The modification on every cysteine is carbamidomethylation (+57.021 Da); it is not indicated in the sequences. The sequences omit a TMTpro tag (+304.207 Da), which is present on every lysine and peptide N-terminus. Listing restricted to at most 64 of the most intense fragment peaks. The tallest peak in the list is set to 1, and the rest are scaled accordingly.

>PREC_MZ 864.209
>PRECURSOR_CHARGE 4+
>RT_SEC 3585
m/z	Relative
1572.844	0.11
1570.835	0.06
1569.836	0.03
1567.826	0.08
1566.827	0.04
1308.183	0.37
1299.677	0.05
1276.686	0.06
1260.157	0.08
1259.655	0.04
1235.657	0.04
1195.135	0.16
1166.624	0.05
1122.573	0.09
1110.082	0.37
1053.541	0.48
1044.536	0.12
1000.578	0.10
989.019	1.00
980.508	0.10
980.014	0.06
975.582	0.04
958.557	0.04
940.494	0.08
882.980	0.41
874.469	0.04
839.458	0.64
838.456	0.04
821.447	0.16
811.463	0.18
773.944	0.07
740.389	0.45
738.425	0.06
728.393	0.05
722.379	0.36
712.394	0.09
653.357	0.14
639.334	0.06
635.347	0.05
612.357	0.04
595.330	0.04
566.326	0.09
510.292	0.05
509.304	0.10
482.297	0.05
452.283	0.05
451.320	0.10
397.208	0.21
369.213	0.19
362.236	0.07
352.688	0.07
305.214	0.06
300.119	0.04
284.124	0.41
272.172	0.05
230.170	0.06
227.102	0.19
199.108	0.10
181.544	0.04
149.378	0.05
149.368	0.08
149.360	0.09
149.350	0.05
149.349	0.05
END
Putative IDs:
1. GFGSSVPEGLIEPDSMASAASALHLLSPRPR: high
Modifications: only the fixed ones
Chemical formula: C145[13C]7H246N40[15N]2O47S
Calculated monoisotopic mass: 3452.8047 Da
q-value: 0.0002
Protein: Enhancer of mRNA-decapping protein 4 (Edc4, G5E896)
Organism: Mus musculus
Measured neutral mass: 3452.807 Da
Residues the ladder does not order: S15-M16, S18-L23, H24-L26, S27-R29, P30-R31
Fragment ions:
- y(2), 272.172
- y(5), 612.357
- y(8), 975.582
- y(14)(2+), 738.425
- y(15)(2+), 773.944
- y(17)(2+), 882.980
- y(18)(2+), 940.494
- y(19)(2+), 989.019
- y(20)(2+), 1053.541
- y(21)(2+), 1110.082
- y(22)(2+), 1166.624
- y(23)(2+), 1195.135
- y(24)(2+), 1259.655
- y(25)(2+), 1308.183
- b(1), 362.236
- b(2), 509.304
- b(3), 566.326
- b(4), 653.357
- b(5), 740.389
- b(6), 839.458
- b(9), 1122.573
- b(10), 1235.657
- y(5)-NH3, 595.330
- y(8)-NH3, 958.557
- y(17)-NH3(2+), 874.469
- y(19)-H2O(2+), 980.014
- y(19)-NH3(2+), 980.508
- y(20)-H2O(2+), 1044.536
- y(25)-NH3(2+), 1299.677
- b(4)-H2O, 635.347
- b(5)-H2O, 722.379
- b(6)-H2O, 821.447
- a(5), 712.394
- a(6), 811.463
- int(PE-CO), 199.108
- int(PE), 227.102
- int(PEG), 284.124
- int(PDS), 300.119
- int(PEGL), 397.208
- int(PEGLI), 510.292
- int(PEGLIE), 639.334
- intact tag, 305.214
- y(24)(2+) M+1, 1260.157

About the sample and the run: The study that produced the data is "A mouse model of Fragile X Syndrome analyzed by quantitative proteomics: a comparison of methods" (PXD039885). Sample organism: Mus musculus. Conditions of this sample: material: cerebellum; tmt mix: wild type and Fmr1 knockout. Protein digestion was performed with trypsin. Fragmentation by HCD; spectra measured on Orbitrap Eclipse.